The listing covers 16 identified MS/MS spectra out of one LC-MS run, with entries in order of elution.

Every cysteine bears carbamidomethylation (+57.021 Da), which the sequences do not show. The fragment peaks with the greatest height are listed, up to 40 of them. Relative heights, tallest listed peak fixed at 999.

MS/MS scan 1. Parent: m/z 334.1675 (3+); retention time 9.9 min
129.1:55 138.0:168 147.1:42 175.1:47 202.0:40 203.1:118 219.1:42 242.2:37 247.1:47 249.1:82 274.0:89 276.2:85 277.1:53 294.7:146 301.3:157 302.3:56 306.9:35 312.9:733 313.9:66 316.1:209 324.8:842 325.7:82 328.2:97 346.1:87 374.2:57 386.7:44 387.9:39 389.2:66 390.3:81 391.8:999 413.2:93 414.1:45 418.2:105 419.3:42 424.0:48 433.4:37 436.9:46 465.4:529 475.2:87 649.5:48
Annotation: [(147.1, "y1 +K"), (346.1, "y4 +AGA"), (475.2, "y5 +E"), (294.7, "y6(2+) +I"), (391.8, "y8(2+) +GH"), (465.4, "y9(2+) +M(ox)"), (219.1, "b2 +AM(ox)"), (276.2, "b3 +G"), (413.2, "b4 +H")]
Suggested sequence: AM(ox)GHIEAGAK
ID confidence: almost certain
Mods: oxidation on M2
Elemental formula: C41H69N13O14S
Calculated monoisotopic mass: 999.4808 Da
Protein's organism: Bacillus subtilis
Residues the ladder does not order: A7-A9

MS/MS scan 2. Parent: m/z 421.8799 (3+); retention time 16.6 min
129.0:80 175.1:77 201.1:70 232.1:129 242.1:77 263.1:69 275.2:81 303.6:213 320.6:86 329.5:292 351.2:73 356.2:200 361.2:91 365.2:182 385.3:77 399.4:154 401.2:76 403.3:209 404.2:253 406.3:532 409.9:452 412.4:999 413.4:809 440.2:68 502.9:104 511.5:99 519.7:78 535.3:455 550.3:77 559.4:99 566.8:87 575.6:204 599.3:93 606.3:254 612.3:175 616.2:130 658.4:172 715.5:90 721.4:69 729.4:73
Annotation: [(275.2, "y2 +QK"), (406.3, "y3 +M"), (535.3, "y4 +E"), (606.3, "y5 +A"), (303.6, "y5(2+)"), (721.4, "y6 +D"), (361.2, "y6(2+)"), (575.6, "y10(2+)"), (242.1, "b2 +IK"), (658.4, "b6"), (329.5, "b6(2+)"), (729.4, "b7 +A"), (365.2, "b7(2+)"), (559.4, "b10(2+) +EMQ"), (129.0, "y1-H2O"), (502.9, "y9-H2O(2+)"), (263.1, "b5-H2O(2+)"), (356.2, "b7-H2O(2+)"), (550.3, "b10-H2O(2+)")]
Suggested sequence: IKAETDAEMQK
ID confidence: almost certain
Mods: none
Elemental formula: C52H90N14O20S
Calculated monoisotopic mass: 1262.6177 Da
Protein's organism: Bacillus subtilis
Residues the ladder does not order: A3-T5

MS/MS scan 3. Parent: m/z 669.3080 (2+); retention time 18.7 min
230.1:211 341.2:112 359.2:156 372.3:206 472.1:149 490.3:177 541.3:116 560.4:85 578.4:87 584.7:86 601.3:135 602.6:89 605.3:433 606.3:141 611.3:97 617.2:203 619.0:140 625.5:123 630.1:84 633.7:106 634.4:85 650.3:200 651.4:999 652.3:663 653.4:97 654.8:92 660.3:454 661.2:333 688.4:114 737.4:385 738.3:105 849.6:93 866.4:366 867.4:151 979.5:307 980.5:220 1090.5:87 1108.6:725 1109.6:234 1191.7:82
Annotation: [(490.3, "y4"), (650.3, "y5 +C"), (737.4, "y6 +S"), (866.4, "y7 +E"), (979.5, "y8 +I"), (1108.6, "y9 +E"), (619.0, "y10(2+) +K"), (230.1, "b2 +TK"), (359.2, "b3 +E"), (601.3, "b5 +IE"), (688.4, "b6 +S"), (1191.7, "b10"), (1090.5, "y9-H2O"), (341.2, "b3-H2O"), (660.3, "precursor-H2O(2+)"), (738.3, "y6 isotope"), (867.4, "y7 isotope"), (980.5, "y8 isotope"), (1109.6, "y9 isotope")]
Suggested sequence: TKEIESCPMDK
ID confidence: almost certain
Mods: only the fixed ones
Elemental formula: C54H92N14O21S2
Calculated monoisotopic mass: 1336.6003 Da
Protein's organism: Bacillus subtilis
Residues the ladder does not order: P8-D10

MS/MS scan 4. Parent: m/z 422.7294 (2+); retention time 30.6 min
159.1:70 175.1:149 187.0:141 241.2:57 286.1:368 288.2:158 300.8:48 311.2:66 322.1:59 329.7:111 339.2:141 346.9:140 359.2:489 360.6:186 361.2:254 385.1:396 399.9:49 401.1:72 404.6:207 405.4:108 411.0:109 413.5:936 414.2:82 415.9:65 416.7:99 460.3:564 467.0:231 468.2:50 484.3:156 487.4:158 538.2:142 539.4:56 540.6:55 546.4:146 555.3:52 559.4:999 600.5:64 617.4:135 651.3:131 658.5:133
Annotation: [(175.1, "y1 +R"), (361.2, "y3 +AD"), (460.3, "y4 +V"), (559.4, "y5 +V"), (658.5, "y6 +V"), (329.7, "y6(2+)"), (187.0, "b2 +DA"), (286.1, "b3 +V"), (385.1, "b4 +V"), (484.3, "b5 +V"), (555.3, "b6 +A"), (159.1, "a2"), (413.5, "precursor-H2O(2+)")]
Suggested sequence: DAVVVADR
ID confidence: almost certain
Mods: none
Elemental formula: C35H61N11O13
Calculated monoisotopic mass: 843.4450 Da
Protein's organism: Bacillus subtilis
Residues the ladder does not order: D1-A2

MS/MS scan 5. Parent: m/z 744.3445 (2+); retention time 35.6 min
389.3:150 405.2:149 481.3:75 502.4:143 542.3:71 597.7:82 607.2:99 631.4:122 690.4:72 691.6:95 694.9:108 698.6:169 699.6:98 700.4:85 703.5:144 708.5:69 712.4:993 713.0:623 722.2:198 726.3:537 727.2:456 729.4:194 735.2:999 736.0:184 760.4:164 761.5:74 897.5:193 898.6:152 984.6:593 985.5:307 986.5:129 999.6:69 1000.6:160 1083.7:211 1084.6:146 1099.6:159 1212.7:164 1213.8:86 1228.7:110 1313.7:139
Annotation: [(389.3, "y3 +VDR"), (502.4, "y4 +I"), (631.4, "y5 +E"), (760.4, "y6 +E"), (897.5, "y7 +H"), (984.6, "y8 +S"), (1083.7, "y9 +V"), (542.3, "y9(2+)"), (1212.7, "y10 +E"), (607.2, "y10(2+)"), (405.2, "b3 +M(ox)QE"), (986.5, "b8"), (1099.6, "b9 +I"), (1313.7, "b11 +VD"), (735.2, "precursor-H2O(2+)"), (761.5, "y6 isotope"), (985.5, "y8 isotope"), (1084.6, "y9 isotope"), (1213.8, "y10 isotope")]
Suggested sequence: M(ox)QEVSHEEIVDR
ID confidence: almost certain
Mods: oxidation on M1
Elemental formula: C60H98N18O24S
Calculated monoisotopic mass: 1486.6722 Da
Protein's organism: Bacillus subtilis
Residues the ladder does not order: M1-Q2, V10-D11

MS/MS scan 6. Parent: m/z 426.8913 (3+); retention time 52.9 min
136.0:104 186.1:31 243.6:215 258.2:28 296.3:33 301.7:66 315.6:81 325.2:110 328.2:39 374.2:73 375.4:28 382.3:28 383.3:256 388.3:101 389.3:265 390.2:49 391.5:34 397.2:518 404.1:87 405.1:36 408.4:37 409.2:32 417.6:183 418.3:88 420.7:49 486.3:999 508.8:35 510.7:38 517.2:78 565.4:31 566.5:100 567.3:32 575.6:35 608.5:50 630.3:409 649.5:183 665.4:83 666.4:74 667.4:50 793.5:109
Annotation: [(389.3, "y3 +EIK"), (486.3, "y4 +P"), (243.6, "y4(2+)"), (649.5, "y5 +Y"), (325.2, "y5(2+)"), (517.2, "b5"), (630.3, "b6 +L"), (315.6, "b6(2+)"), (793.5, "b7 +Y"), (397.2, "b7(2+)"), (388.3, "b7-H2O(2+)"), (374.2, "a4"), (136.0, "imm Y"), (390.2, "y3 isotope")]
Suggested sequence: KDGTDLYPEIK
ID confidence: almost certain
Mods: none
Elemental formula: C57H91N13O20
Calculated monoisotopic mass: 1277.6503 Da
Protein's organism: Bacillus subtilis
Residues the ladder does not order: K1-D5, E9-K11

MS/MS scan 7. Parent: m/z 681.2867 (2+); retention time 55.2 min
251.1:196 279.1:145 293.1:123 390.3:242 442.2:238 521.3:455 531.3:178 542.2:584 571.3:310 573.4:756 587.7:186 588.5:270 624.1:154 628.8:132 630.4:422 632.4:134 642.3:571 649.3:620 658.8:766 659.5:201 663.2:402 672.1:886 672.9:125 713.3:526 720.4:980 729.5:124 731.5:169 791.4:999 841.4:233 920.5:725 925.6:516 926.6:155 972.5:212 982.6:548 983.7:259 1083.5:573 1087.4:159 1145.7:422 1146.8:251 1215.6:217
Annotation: [(390.3, "y4"), (521.3, "y5 +M"), (649.3, "y6 +Q"), (720.4, "y7 +A"), (791.4, "y8 +A"), (920.5, "y9 +E"), (1083.5, "y10 +Y"), (542.2, "y10(2+)"), (624.1, "y11(2+) +Y"), (279.1, "b2 +DY"), (442.2, "b3 +Y"), (571.3, "b4 +E"), (642.3, "b5 +A"), (713.3, "b6 +A"), (841.4, "b7 +Q"), (972.5, "b8 +M"), (1087.4, "b9 +D"), (1215.6, "b11 +GA"), (632.4, "y6-NH3"), (251.1, "a2"), (672.1, "precursor-H2O(2+)")]
Suggested sequence: DYYEAAQMDGAK
ID confidence: almost certain
Mods: none
Elemental formula: C58H84N14O22S
Calculated monoisotopic mass: 1360.5605 Da
Protein's organism: Bacillus subtilis
Residues the ladder does not order: G10-A11

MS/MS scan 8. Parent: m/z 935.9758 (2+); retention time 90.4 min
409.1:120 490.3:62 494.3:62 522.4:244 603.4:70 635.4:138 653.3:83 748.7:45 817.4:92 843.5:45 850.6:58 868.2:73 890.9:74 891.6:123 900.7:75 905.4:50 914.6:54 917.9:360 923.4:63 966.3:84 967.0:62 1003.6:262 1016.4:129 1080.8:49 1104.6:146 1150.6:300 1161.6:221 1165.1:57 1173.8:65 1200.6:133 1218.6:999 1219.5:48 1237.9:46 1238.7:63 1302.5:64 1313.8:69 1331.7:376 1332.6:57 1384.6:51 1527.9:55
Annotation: [(490.3, "y5"), (603.4, "y6 +L"), (817.4, "y8 +DV"), (1003.6, "y10 +GE"), (1104.6, "y11 +T"), (1161.6, "y12 +G"), (1218.6, "y13 +G"), (1331.7, "y14 +I"), (653.3, "b6"), (1200.6, "y13-H2O"), (1313.8, "y14-H2O"), (409.1, "b4-H2O"), (522.4, "b5-H2O"), (635.4, "b6-H2O"), (850.6, "b9-H2O"), (1219.5, "y13 isotope"), (1332.6, "y14 isotope")]
Suggested sequence: EPAEIIGGTGEDVLNGTAK
ID confidence: highly likely
Mods: none
Elemental formula: C79H131N21O31
Calculated monoisotopic mass: 1869.9320 Da
Protein's organism: Bacillus subtilis
Residues the ladder does not order: E1-I5, G10-E11, D12-V13, N15-K19

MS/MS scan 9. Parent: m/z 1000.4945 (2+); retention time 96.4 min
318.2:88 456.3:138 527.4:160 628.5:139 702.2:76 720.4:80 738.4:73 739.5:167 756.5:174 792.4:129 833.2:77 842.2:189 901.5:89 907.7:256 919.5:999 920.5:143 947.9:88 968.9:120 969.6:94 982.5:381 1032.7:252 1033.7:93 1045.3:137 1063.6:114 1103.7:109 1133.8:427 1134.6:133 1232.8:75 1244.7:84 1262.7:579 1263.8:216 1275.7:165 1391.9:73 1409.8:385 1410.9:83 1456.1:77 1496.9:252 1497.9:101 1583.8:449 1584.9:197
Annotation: [(456.3, "y4"), (527.4, "y5 +A"), (628.5, "y6 +T"), (756.5, "y7 +Q"), (919.5, "y8 +Y"), (1032.7, "y9 +I"), (1133.8, "y10 +T"), (1262.7, "y11 +E"), (1409.8, "y12 +F"), (1496.9, "y13 +S"), (1583.8, "y14 +S"), (792.4, "y14(2+)"), (842.2, "y15(2+) +V"), (907.7, "y16(2+) +M"), (318.2, "b3 +SVM"), (1244.7, "b11"), (739.5, "y7-NH3"), (901.5, "y8-H2O"), (1391.9, "y12-H2O"), (833.2, "y15-H2O(2+)"), (720.4, "b7-H2O"), (1063.6, "b10-H2O"), (920.5, "y8 isotope"), (1033.7, "y9 isotope"), (1134.6, "y10 isotope"), (1263.8, "y11 isotope"), (1410.9, "y12 isotope"), (1497.9, "y13 isotope"), (1584.9, "y14 isotope")]
Suggested sequence: SVMVSSFETIYQTAATHK
ID confidence: almost certain
Mods: none
Elemental formula: C88H138N22O29S
Calculated monoisotopic mass: 1998.9721 Da
Protein's organism: Bacillus subtilis
Residues the ladder does not order: S1-V2, A15-K18

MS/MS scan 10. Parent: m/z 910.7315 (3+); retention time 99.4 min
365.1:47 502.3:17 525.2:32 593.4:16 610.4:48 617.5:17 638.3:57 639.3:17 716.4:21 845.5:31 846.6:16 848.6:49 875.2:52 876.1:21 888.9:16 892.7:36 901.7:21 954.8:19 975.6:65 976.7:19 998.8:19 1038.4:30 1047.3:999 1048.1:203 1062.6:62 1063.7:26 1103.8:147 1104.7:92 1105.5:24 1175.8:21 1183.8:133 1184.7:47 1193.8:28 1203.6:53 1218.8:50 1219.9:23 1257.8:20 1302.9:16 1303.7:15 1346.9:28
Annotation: [(875.2, "y15(2+)"), (1047.3, "y18(2+) +PSC"), (1103.8, "y19(2+) +L"), (1183.8, "y20(2+) +C"), (365.1, "b3 +CGF"), (525.2, "b4 +C"), (638.3, "b5 +L"), (639.3, "b5 isotope")]
Suggested sequence: CGFCLPSCPTYIESGFQETHSPR
ID confidence: highly likely
Mods: only the fixed ones
Elemental formula: C117H172N32O38S3
Calculated monoisotopic mass: 2729.1672 Da
Protein's organism: Bacillus subtilis
Residues the ladder does not order: C1-F3, P6-C8, P9-R23

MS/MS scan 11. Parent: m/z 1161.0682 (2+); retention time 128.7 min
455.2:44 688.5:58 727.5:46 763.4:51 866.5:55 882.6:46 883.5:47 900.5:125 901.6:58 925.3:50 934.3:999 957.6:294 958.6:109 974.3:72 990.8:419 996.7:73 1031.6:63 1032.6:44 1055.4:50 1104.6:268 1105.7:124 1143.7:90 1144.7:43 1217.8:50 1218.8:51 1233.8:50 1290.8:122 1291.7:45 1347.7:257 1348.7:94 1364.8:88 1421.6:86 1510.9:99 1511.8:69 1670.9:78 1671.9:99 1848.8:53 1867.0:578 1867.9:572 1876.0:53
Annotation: [(688.5, "y6"), (900.5, "y8 +PD"), (957.6, "y9 +G"), (1104.6, "y10 +F"), (1233.8, "y11 +E"), (1290.8, "y12 +G"), (1347.7, "y13 +G"), (1510.9, "y14 +Y"), (1670.9, "y15 +C"), (1867.0, "y17 +PV"), (934.3, "y17(2+)"), (990.8, "y18(2+) +I"), (1055.4, "y19(2+) +E"), (455.2, "b4"), (1031.6, "b9"), (1217.8, "b11 +GE"), (1364.8, "b12 +F"), (1421.6, "b13 +G"), (1876.0, "b17"), (882.6, "y8-H2O"), (883.5, "y8-NH3"), (1848.8, "y17-H2O"), (901.6, "y8 isotope"), (958.6, "y9 isotope"), (1032.6, "b9 isotope"), (1105.7, "y10 isotope"), (1291.7, "y12 isotope"), (1348.7, "y13 isotope"), (1511.8, "y14 isotope"), (1671.9, "y15 isotope"), (1867.9, "y17 isotope")]
Suggested sequence: IVEIPVCYGGEFGPDLEEVAK
ID confidence: almost certain
Mods: only the fixed ones
Elemental formula: C105H161N23O34S
Calculated monoisotopic mass: 2320.1297 Da
Protein's organism: Bacillus subtilis
Residues the ladder does not order: I1-V2, P5-V6, P14-D15, L16-E17, E18-K21

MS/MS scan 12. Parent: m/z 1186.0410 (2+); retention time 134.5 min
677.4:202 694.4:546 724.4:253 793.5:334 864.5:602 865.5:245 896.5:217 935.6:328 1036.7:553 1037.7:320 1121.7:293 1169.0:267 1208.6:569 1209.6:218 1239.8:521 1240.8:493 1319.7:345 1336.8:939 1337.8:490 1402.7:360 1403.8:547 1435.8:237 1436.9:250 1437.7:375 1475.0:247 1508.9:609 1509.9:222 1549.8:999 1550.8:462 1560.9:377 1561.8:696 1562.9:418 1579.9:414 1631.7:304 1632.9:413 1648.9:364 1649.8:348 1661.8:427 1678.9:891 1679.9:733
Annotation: [(896.5, "y7"), (1239.8, "y10 +TEL"), (1402.7, "y11 +Y"), (1560.9, "y13 +SA"), (1631.7, "y14 +A"), (1121.7, "y9-NH3"), (793.5, "b6-H2O"), (1240.8, "y10 isotope")]
Suggested sequence: YNWYLASAYTELEQYEEAK
ID confidence: highly likely
Mods: none
Elemental formula: C110H151N23O36
Calculated monoisotopic mass: 2370.0692 Da
Protein's organism: Bacillus subtilis
Residues the ladder does not order: Y1-L5, S7-A8, T10-L12, E13-K19

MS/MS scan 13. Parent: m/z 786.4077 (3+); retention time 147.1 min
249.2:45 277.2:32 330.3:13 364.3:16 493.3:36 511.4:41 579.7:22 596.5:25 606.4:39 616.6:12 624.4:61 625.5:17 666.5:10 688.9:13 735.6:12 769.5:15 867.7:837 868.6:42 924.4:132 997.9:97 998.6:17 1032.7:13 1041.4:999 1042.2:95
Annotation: [(666.5, "y6"), (867.7, "y15(2+)"), (924.4, "y16(2+) +I"), (997.9, "y17(2+) +F"), (1041.4, "y18(2+) +S"), (364.3, "b3 +YIS"), (511.4, "b4 +F"), (624.4, "b5 +I"), (868.6, "b7 +PF"), (493.3, "b4-H2O"), (606.4, "b5-H2O"), (249.2, "a2"), (596.5, "a5"), (625.5, "b5 isotope")]
Suggested sequence: YISFIPFSEDIHELTLTGFK
ID confidence: highly likely
Mods: none
Elemental formula: C113H165N23O32
Calculated monoisotopic mass: 2356.1991 Da
Protein's organism: Bacillus subtilis
Residues the ladder does not order: Y1-I2, P6-F7, S8-L14, T15-K20

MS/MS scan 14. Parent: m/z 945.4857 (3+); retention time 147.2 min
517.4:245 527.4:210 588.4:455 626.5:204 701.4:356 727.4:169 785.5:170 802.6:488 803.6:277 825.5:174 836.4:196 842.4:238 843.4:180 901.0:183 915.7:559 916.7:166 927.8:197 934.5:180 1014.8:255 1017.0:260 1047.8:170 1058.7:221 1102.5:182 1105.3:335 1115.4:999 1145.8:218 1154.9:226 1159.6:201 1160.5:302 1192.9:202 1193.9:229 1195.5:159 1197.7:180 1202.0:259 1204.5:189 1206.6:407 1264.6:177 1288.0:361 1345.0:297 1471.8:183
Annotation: [(517.4, "y4"), (588.4, "y5 +A"), (701.4, "y6 +I"), (802.6, "y7 +T"), (915.7, "y8 +I"), (1014.8, "y9 +V"), (1145.8, "y10 +M"), (1105.3, "y21(2+)"), (1154.9, "y22(2+) +V"), (1204.5, "y23(2+) +V"), (527.4, "b6"), (626.5, "b7 +V"), (727.4, "b8 +T"), (842.4, "b9 +D"), (1102.5, "b11 +PY"), (1017.0, "b21(2+)"), (1159.6, "b24(2+) +TIA"), (1288.0, "b26(2+) +QE"), (785.5, "y7-NH3"), (836.4, "b18-H2O(2+)"), (1058.7, "b22-H2O(2+)"), (1115.4, "b23-H2O(2+)"), (1345.0, "b27(2+) or y26-H2O(2+)"), (803.6, "y7 isotope"), (916.7, "y8 isotope")]
Suggested sequence: AGGEIVVTDPYVAASDGSMVITIAQELK
ID confidence: almost certain
Mods: none
Elemental formula: C124H204N30O43S
Calculated monoisotopic mass: 2833.4419 Da
Protein's organism: Bacillus subtilis
Residues the ladder does not order: A1-I5, P10-Y11, V12-S18, Q25-E26, L27-K28

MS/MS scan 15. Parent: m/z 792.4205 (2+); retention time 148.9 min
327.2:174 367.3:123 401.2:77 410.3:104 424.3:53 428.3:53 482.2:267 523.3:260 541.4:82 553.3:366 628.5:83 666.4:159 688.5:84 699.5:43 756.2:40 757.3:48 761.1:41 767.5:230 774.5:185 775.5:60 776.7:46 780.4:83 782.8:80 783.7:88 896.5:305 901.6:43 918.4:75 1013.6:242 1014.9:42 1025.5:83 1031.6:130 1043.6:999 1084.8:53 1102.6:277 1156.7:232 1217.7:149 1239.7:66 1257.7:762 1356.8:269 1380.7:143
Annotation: [(367.3, "y3 +YGK"), (482.2, "y4 +D"), (553.3, "y5 +A"), (666.4, "y6 +L"), (767.5, "y7 +T"), (896.5, "y8 +E"), (1043.6, "y9 +F"), (1156.7, "y10 +I"), (1257.7, "y11 +T"), (1356.8, "y12 +V"), (327.2, "b3 +NLV"), (428.3, "b4 +T"), (541.4, "b5 +I"), (688.5, "b6 +F"), (918.4, "b8 +ET"), (1031.6, "b9 +L"), (1102.6, "b10 +A"), (1217.7, "b11 +D"), (1380.7, "b12 +Y"), (1025.5, "y9-H2O"), (1239.7, "y11-H2O"), (410.3, "b4-H2O"), (523.3, "b5-H2O"), (901.6, "b8-NH3"), (1013.6, "b9-H2O"), (1084.8, "b10-H2O"), (783.7, "precursor-H2O(2+)")]
Suggested sequence: NLVTIFETLADYGK
ID confidence: almost certain
Mods: none
Elemental formula: C73H114N16O23
Calculated monoisotopic mass: 1582.8243 Da
Protein's organism: Bacillus subtilis
Residues the ladder does not order: N1-L2, G13-K14

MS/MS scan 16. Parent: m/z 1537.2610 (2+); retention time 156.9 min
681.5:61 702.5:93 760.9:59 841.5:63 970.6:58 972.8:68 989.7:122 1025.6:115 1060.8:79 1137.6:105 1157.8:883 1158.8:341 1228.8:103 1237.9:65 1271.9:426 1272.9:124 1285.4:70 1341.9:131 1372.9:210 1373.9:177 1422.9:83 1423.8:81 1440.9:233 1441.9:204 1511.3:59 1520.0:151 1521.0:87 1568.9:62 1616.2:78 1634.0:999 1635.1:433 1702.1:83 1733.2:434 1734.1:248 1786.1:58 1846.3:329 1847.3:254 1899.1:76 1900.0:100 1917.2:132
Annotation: [(702.5, "y6"), (989.7, "y9 +GMV"), (1060.8, "y10 +A"), (1157.8, "y11 +P"), (1271.9, "y12 +N"), (1372.9, "y13 +T"), (1520.0, "y14 +F"), (1634.0, "y15 +N"), (1733.2, "y16 +V"), (1846.3, "y17 +L"), (1237.9, "y22(2+)"), (1228.8, "b10"), (1341.9, "b11 +L"), (1440.9, "b12 +V"), (1702.1, "b14 +NF"), (1917.2, "b16 +TN"), (972.8, "y9-NH3"), (1616.2, "y15-H2O"), (1285.4, "y23-H2O(2+)"), (1025.6, "b9-NH3"), (1422.9, "b12-H2O"), (1786.1, "b15-NH3"), (1899.1, "b16-H2O"), (1158.8, "y11 isotope"), (1272.9, "y12 isotope"), (1373.9, "y13 isotope"), (1441.9, "b12 isotope"), (1521.0, "y14 isotope"), (1635.1, "y15 isotope"), (1734.1, "y16 isotope"), (1847.3, "y17 isotope")]
Suggested sequence: DIEELCPNAWLVNFTNPAGMVTEALLR
ID confidence: highly likely
Mods: only the fixed ones
Elemental formula: C136H213N35O42S2
Calculated monoisotopic mass: 3072.5049 Da
Protein's organism: Bacillus subtilis
Residues the ladder does not order: D1-L5, C6-W10, G19-V21, T22-R27

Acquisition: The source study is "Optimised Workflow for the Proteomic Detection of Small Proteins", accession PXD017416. The sample was prepared from Bacillus subtilis subsp. subtilis str. 168. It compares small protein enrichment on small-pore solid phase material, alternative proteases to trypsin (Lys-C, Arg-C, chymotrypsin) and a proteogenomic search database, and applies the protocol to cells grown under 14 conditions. Recorded for this sample: strain: 168 trp+; material: cells; extract: trypsin digest; method: LTQ Orbitrap Elite, CID. Protein cleavage by trypsin. Fragmentation used: CID. Low-resolution MS/MS; allow 0.5 m/z on fragment masses.